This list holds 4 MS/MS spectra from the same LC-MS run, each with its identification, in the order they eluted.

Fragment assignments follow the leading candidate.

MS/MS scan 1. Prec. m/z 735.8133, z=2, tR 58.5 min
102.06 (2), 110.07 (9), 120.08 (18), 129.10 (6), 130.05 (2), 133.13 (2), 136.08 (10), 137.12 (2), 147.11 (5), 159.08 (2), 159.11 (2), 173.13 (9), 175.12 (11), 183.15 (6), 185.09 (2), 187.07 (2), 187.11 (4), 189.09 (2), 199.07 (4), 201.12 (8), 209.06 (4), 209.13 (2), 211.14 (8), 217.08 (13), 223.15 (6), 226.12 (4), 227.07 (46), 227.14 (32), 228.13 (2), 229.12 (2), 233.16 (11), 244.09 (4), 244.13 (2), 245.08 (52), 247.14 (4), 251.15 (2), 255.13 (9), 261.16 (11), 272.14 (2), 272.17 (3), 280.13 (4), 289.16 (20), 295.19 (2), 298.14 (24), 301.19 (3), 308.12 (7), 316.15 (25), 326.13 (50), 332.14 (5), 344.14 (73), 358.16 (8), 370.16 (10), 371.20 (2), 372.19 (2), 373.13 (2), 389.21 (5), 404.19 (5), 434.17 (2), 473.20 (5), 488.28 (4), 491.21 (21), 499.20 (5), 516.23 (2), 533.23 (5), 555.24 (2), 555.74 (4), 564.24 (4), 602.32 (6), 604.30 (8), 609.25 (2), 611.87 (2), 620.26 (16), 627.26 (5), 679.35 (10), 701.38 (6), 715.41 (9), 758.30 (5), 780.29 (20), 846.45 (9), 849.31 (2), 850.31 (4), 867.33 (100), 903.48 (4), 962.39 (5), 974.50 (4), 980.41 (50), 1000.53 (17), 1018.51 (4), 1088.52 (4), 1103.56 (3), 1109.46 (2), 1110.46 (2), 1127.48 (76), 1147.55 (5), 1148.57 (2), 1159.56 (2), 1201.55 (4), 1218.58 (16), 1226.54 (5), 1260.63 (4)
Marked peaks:
| m/z | ion |
|---|---|
| 867.33 | y7 |
| 1127.48 | y9 |
| 344.14 | b3 |
| 245.08 | b2 |
| 980.41 | y8 |
| 326.13 | b3-H2O |
| 227.07 | b2-H2O |
| 316.15 | a3 |
| 491.21 | b4 |
| 289.16 | y2 |
| 780.29 | y6 |
| 120.08 | F immonium |
| 620.26 | y5 |
| 217.08 | a2 |
| 175.12 | y1 |
| 233.16 | int(FL-CO) |
| 261.16 | int(FL) |
| 173.13 | int(LS-CO) |
| 201.12 | int(LS) |
| 604.30 | b5 |
| 533.23 | y4 |
| 1226.54 | y10 |
| 473.20 | b4-H2O |
| 404.19 | y3 |
| 962.39 | y8-H2O |
| 187.11 | int(SV) |
| 247.14 | int(VF) |
| 564.24 | y9^2 |
| 159.11 | int(SV-CO) |
| 102.06 | E immonium |
| 849.31 | y7-H2O |
| 555.24 | y9-H2O^2 |
| 130.05 | a1 |
| 1110.46 | y9-NH3 |
| 1109.46 | y9-H2O |
| 272.14 | y2-NH3 |
| 434.17 | y7^2 |
Best hit: [+42.0106]-DSVFLSC[+57.0215]SEDNR, very high
Modified residues: acetylation on the N-terminus and carbamidomethylation on C7 | Error: +1.9 ppm | Taxon: Homo sapiens

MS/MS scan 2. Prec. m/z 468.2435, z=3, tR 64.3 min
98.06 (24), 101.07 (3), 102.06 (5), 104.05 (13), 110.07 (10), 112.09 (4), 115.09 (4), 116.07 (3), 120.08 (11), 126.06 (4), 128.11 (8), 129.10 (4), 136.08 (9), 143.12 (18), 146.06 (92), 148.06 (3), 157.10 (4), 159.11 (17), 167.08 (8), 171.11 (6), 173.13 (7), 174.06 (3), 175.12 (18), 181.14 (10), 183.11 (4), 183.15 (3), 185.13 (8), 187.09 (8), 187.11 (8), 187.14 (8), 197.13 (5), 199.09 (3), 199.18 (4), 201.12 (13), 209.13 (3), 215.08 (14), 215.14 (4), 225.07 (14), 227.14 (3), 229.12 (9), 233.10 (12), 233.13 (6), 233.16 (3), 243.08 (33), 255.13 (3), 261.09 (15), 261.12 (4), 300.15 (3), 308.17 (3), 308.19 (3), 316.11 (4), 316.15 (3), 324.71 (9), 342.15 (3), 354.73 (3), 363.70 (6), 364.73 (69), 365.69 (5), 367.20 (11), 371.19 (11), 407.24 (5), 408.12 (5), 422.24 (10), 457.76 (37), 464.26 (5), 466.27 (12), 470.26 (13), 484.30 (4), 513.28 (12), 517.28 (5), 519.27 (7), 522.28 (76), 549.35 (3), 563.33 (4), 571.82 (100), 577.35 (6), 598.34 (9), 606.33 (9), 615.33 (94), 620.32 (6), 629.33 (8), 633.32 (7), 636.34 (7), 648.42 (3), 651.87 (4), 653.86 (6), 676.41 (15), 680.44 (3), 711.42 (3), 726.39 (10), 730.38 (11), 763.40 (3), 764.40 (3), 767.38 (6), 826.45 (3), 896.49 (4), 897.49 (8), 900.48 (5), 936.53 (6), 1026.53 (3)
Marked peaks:
| m/z | ion |
|---|---|
| 571.82 | y10^2 |
| 615.33 | y11^2 |
| 146.06 | a1 |
| 522.28 | y9^2 |
| 364.73 | y6^2 |
| 457.76 | y8^2 |
| 243.08 | b2-H2O |
| 143.12 | int(GL-CO) |
| 175.12 | y1 |
| 159.11 | int(SV-CO) |
| 261.09 | b2 |
| 201.12 | int(VE-CO) |
| 104.05 | M immonium |
| 233.10 | a2 |
| 513.28 | y9-H2O^2 |
| 422.24 | y7^2 |
| 606.33 | y11-H2O^2 |
| 598.34 | y5-NH3 |
| 229.12 | int(VE) |
| 187.11 | int(SV) |
| 897.49 | y8-NH3 |
| 171.11 | int(GL) |
| 102.06 | E immonium |
| 484.30 | y4-NH3 |
| 112.09 | R-NH3 immonium |
| 316.11 | int(EAD) |
| 826.45 | y7-NH3 |
| 316.15 | int(SVE) |
| 342.15 | b3-H2O |
| 308.19 | y5^2 |
| 174.06 | b1 |
| 300.15 | int(VEA) |
| 1026.53 | y9-NH3 |
| 711.42 | y6-NH3 |
Best hit: [+42.0106]-MSVEADINGLRR, very high
Modified residues: acetylation on the N-terminus | Error: +3.7 ppm

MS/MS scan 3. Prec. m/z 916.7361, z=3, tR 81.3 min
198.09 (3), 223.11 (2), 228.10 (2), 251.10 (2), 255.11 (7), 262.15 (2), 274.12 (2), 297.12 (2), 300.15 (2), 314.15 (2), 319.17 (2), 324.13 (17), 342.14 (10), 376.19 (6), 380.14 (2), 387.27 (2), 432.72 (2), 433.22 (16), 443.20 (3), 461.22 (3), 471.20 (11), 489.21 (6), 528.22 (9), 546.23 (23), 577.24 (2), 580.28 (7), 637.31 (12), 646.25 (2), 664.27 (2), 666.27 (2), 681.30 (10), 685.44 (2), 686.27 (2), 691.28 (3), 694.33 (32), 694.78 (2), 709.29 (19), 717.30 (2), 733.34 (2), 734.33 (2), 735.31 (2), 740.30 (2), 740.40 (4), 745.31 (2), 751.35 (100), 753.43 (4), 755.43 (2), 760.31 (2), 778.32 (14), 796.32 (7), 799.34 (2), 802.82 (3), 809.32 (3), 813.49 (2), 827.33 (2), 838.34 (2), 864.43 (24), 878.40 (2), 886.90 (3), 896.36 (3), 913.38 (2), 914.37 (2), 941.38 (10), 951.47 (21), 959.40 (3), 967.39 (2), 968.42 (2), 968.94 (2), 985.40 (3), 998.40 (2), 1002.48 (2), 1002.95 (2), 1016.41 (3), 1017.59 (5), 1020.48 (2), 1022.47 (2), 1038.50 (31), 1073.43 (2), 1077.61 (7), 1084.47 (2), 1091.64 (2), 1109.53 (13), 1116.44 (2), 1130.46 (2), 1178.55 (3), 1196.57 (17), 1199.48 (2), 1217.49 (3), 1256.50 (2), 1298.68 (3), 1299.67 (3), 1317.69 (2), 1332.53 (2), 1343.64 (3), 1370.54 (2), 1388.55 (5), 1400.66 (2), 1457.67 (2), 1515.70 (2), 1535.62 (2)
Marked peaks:
| m/z | ion |
|---|---|
| 751.35 | y9 |
| 694.33 | y8 |
| 1038.50 | y12 |
| 864.43 | y10 |
| 951.47 | y11 |
| 1196.57 | y14 |
| 433.22 | y5 |
| 1109.53 | y13 |
| 637.31 | y7 |
| 580.28 | y6 |
| 376.19 | y4 |
| 1343.64 | y15 |
| 1178.55 | y14-H2O |
| 886.90 | y22^2 |
| 1400.66 | y16 |
| 262.15 | y2 |
| 319.17 | y3 |
| 432.72 | y10^2 |
| 734.33 | y9-NH3 |
| 1020.48 | y12-H2O |
| 223.11 | int(YS-CO) |
| 251.10 | int(YS) |
| 733.34 | y9-H2O |
| 1457.67 | y17 |
| 1002.95 | y24-H2O^2 |
| 1084.47 | y25-H2O^2 |
Best hit: [+43.0058]-GGGGSFGYSYGGGSGGGFSASSLGGGFGGGSR, high
Modified residues: carbamylation on the N-terminus | Error: +9.8 ppm | Taxon: Homo sapiens

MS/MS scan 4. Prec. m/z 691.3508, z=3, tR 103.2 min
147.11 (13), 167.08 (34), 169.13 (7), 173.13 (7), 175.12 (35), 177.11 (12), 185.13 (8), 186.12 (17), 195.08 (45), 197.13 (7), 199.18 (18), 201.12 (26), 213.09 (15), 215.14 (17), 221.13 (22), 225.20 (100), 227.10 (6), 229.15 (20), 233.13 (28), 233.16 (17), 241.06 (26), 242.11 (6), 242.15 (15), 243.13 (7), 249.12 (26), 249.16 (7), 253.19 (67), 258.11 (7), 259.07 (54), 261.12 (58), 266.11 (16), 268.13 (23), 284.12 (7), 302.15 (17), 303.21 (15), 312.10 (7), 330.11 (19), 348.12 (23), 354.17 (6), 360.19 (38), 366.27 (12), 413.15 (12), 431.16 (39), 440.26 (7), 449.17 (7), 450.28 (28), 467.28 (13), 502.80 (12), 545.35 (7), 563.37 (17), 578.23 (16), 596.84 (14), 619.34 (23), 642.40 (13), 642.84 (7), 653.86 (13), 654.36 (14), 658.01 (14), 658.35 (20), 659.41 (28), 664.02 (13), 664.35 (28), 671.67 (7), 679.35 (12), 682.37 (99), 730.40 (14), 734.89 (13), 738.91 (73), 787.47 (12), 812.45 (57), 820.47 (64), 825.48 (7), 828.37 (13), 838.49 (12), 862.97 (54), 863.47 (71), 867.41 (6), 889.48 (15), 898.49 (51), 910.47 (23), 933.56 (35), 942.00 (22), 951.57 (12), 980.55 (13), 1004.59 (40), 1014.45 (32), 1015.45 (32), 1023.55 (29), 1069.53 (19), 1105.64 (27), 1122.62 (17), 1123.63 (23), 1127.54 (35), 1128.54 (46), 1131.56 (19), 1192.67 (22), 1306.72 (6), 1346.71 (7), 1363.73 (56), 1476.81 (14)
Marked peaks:
| m/z | ion |
|---|---|
| 682.37 | y12^2 |
| 738.91 | y13^2 |
| 863.47 | y15^2 iso1 |
| 820.47 | y6 |
| 812.45 | y14^2 |
| 1363.73 | y12 |
| 259.07 | b2-H2O |
| 862.97 | y15^2 |
| 898.49 | y16^2 |
| 1004.59 | y8 |
| 431.16 | b4-H2O |
| 175.12 | y1 |
| 933.56 | y7 |
| 450.28 | y3 |
| 1105.64 | y9 |
| 249.12 | int(TF) |
| 348.12 | b3 |
| 1192.67 | y10 |
| 942.00 | y17^2 |
| 221.13 | int(TF-CO) |
| 330.11 | b3-H2O |
| 215.14 | int(EL-CO) |
| 563.37 | y4 |
| 578.23 | b5-H2O |
| 889.48 | y16-H2O^2 |
| 242.15 | int(IQ) |
| 213.09 | b2-CH4SO |
| 303.21 | y2 |
| 1476.81 | y13 |
| 596.84 | y10^2 |
| 654.36 | y11^2 iso1 |
| 730.40 | y13-NH3^2 |
| 653.86 | y11^2 |
| 467.28 | y7^2 |
| 502.80 | y8^2 |
| 185.13 | int(AI) |
| 449.17 | b4 |
| 1346.71 | y12-NH3 |
| 284.12 | b3-CH4SO |
| 243.13 | int(EL) |
| 258.11 | int(QE) |
| 1306.72 | y11 |
Best hit: [+42.0106]-M[+15.9949]SATFIGNSTAIQELFKR, high
Modified residues: acetylation on the N-terminus and oxidation on M1 | Error: -4.9 ppm

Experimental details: The sample is from Homo sapiens. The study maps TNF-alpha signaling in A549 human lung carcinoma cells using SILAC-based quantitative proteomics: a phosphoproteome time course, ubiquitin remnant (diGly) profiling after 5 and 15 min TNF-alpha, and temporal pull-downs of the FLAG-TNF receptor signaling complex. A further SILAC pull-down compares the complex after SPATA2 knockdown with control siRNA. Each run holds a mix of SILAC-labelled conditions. Sample conditions: strain: A549; material: cells; treatment: TNF-alpha; extract: FLAG-TNF receptor complex pull-down, in-gel digestion; method: SILAC labelling; fraction: 6. Protease used: trypsin. The peptide ions were fragmented by HCD.